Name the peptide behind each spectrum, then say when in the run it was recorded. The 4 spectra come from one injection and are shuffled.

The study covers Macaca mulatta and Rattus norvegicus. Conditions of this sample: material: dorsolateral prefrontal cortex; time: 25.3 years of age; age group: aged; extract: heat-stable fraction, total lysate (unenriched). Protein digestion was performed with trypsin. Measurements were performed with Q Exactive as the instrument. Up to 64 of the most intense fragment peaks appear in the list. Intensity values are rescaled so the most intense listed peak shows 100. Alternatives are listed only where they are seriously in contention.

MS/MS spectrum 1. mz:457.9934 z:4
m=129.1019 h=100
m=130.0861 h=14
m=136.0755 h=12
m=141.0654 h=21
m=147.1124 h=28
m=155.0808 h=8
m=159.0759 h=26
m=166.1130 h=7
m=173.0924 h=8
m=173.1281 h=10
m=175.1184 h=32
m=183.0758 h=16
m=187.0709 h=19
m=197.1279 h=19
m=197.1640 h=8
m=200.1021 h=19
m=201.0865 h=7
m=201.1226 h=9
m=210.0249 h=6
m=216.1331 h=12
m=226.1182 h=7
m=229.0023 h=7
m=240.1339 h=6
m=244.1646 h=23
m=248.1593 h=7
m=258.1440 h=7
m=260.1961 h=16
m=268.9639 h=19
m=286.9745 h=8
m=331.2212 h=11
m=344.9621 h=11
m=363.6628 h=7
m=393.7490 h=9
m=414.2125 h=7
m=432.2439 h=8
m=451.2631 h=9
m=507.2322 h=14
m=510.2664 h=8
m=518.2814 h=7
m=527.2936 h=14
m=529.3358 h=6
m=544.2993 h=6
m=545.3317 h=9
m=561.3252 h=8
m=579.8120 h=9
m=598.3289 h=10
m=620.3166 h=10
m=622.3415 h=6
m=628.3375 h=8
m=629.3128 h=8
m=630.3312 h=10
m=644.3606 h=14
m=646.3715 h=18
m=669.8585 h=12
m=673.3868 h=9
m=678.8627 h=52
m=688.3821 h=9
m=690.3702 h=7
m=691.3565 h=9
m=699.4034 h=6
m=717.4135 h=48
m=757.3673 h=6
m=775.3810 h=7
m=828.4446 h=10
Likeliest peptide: GEASKPTAADN(+0.98)KVIDRR
Reliability: confident
Interpreted peaks:
| m/z | ion |
|---|---|
| 159.0759 | a(2) |
| 166.1130 | y(2)^2+ |
| 175.1184 | y(1) |
| 187.0709 | b(2) |
| 331.2212 | y(2) |
| 393.7490 | y(6)^2+ |
| 451.2631 | y(7)^2+ |
| 544.2993 | y(9)^2+ |
| 579.8120 | y(10)^2+ |
| 630.3312 | y(11)^2+ |
| 669.8585 | y(12)-H2O^2+ |
| 678.8627 | y(12)^2+ |
Elution time: 57.6 minutes

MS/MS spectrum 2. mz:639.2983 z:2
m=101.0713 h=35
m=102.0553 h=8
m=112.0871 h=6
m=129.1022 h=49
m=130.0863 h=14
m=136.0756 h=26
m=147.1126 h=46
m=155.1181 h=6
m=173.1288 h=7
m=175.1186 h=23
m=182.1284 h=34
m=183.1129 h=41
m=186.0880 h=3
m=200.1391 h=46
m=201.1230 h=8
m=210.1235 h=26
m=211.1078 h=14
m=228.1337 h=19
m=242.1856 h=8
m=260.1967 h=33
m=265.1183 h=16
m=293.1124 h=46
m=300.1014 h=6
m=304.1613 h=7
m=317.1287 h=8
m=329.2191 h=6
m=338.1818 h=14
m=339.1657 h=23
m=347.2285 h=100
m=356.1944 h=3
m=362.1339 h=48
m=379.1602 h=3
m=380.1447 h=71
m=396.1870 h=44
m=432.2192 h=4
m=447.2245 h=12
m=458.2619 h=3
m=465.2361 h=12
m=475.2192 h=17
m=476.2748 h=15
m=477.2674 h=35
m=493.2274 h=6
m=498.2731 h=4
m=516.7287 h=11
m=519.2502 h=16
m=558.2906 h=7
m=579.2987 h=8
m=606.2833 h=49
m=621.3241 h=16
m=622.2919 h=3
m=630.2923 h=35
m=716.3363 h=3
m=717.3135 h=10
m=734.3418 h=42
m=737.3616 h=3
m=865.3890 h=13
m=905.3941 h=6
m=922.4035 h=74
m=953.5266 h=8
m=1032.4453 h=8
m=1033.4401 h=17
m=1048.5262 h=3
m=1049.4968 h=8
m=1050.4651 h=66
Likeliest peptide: QVQGMQSSQQ(+0.98)R
Reliability: probable
Interpreted peaks:
| m/z | ion |
|---|---|
| 101.0713 | a(1) |
| 112.0871 | imm(R-NH3) |
| 175.1186 | y(1) |
| 186.0880 | int(QG) |
| 200.1391 | a(2) |
| 210.1235 | b(2)-H2O |
| 211.1078 | b(2)-NH3 |
| 228.1337 | b(2) |
| 304.1613 | y(2) |
| 317.1287 | int(QGM) |
| 338.1818 | b(3)-H2O |
| 339.1657 | b(3)-NH3 |
| 356.1944 | b(3) |
| 396.1870 | b(4)-NH3 |
| 432.2192 | y(3) |
| 516.7287 | y(9)-H2O^2+ |
| 519.2502 | y(4) |
| 606.2833 | y(5) |
| 630.2923 | precursor-H2O^2+ |
| 716.3363 | y(6)-H2O |
| 717.3135 | y(6)-NH3 |
| 734.3418 | y(6) |
| 865.3890 | y(7) |
| 922.4035 | y(8) |
| 1032.4453 | y(9)-H2O |
| 1033.4401 | y(9)-NH3 |
| 1050.4651 | y(9) |
Elution time: 29.8 minutes

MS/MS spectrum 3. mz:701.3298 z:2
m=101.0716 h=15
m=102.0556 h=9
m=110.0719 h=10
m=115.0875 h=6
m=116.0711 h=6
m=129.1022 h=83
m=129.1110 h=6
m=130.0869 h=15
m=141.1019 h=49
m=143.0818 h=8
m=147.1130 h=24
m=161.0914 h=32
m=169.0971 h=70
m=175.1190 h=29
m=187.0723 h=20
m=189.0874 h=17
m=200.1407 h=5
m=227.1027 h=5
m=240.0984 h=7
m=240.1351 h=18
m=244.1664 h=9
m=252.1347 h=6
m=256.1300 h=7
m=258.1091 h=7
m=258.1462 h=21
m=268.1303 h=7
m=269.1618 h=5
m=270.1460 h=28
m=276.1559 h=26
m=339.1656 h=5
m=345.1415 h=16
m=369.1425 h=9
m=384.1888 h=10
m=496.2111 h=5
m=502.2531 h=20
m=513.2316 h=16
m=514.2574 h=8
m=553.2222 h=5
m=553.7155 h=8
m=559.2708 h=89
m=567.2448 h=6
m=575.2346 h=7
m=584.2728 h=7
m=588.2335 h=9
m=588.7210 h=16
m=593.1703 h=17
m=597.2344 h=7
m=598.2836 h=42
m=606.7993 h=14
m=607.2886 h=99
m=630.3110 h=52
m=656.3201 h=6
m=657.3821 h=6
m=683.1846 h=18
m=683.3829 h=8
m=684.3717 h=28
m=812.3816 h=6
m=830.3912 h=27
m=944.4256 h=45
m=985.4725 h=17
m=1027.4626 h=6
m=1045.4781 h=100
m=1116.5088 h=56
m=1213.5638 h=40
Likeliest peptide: TSPATNQ(+0.98)AAGPEEK
Reliability: probable
Other candidates: TSPATN(+0.98)QAAGPEEK (unlikely)
Localization is not certain.
Interpreted peaks (best match):
| m/z | ion |
|---|---|
| 102.0556 | imm(E) |
| 115.0875 | int(AA-CO) |
| 129.1022 | y(1)-H2O |
| 130.0869 | y(1)-NH3 |
| 141.1019 | int(PA-CO) |
| 143.0818 | int(AA) |
| 147.1130 | y(1) |
| 161.0914 | a(2) |
| 169.0971 | int(PA) |
| 189.0874 | b(2) |
| 227.1027 | int(PE) |
| 252.1347 | int(PAT-H2O) |
| 256.1300 | int(SPA) |
| 258.1462 | a(3) |
| 268.1303 | b(3)-H2O |
| 270.1460 | int(PAT) |
| 276.1559 | y(2) |
| 339.1656 | b(4)-H2O |
| 345.1415 | int(TNQ(+0.98)) |
| 384.1888 | int(PATN) |
| 502.2531 | y(4) |
| 513.2316 | int(PATNQ(+0.98)) |
| 559.2708 | y(5) |
| 598.2836 | y(12)-H2O^2+ |
| 607.2886 | y(12)^2+ |
| 630.3110 | y(6) |
| 812.3816 | y(8)-H2O |
| 830.3912 | y(8) |
| 944.4256 | y(9) |
| 1027.4626 | y(10)-H2O |
| 1045.4781 | y(10) |
| 1116.5088 | y(11) |
| 1213.5638 | y(12) |
Elution time: 32.8 minutes

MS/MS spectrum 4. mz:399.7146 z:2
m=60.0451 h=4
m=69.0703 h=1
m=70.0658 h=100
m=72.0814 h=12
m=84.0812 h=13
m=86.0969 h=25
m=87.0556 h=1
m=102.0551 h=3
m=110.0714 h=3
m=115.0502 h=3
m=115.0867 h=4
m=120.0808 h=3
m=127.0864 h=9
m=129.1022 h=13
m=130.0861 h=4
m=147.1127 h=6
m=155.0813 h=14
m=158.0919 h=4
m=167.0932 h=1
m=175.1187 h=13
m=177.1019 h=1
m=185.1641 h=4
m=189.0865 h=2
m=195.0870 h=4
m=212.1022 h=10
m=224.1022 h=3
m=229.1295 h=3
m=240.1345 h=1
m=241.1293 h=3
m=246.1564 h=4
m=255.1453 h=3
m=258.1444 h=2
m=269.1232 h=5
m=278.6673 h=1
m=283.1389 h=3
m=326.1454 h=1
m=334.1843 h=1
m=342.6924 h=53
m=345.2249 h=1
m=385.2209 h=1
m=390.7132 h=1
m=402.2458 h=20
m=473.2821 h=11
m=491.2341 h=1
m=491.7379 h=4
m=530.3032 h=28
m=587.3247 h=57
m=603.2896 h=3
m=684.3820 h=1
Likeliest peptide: GGPGGAGVAR
Reliability: confident
Interpreted peaks:
| m/z | ion |
|---|---|
| 70.0658 | imm(P) |
| 72.0814 | imm(V) |
| 87.0556 | a(2) |
| 115.0502 | b(2) |
| 127.0864 | int(GP-CO) |
| 155.0813 | int(GP) |
| 158.0919 | y(1)-NH3 |
| 175.1187 | y(1) |
| 212.1022 | b(3) |
| 229.1295 | y(2)-NH3 |
| 241.1293 | a(4) |
| 246.1564 | y(2) |
| 269.1232 | b(4) |
| 283.1389 | int(PGGA) |
| 326.1454 | b(5) |
| 342.6924 | y(8)^2+ |
| 345.2249 | y(3) |
| 385.2209 | y(4)-NH3 |
| 390.7132 | precursor-H2O^2+ |
| 402.2458 | y(4) |
| 473.2821 | y(5) |
| 530.3032 | y(6) |
| 587.3247 | y(7) |
| 684.3820 | y(8) |
Elution time: 25.9 minutes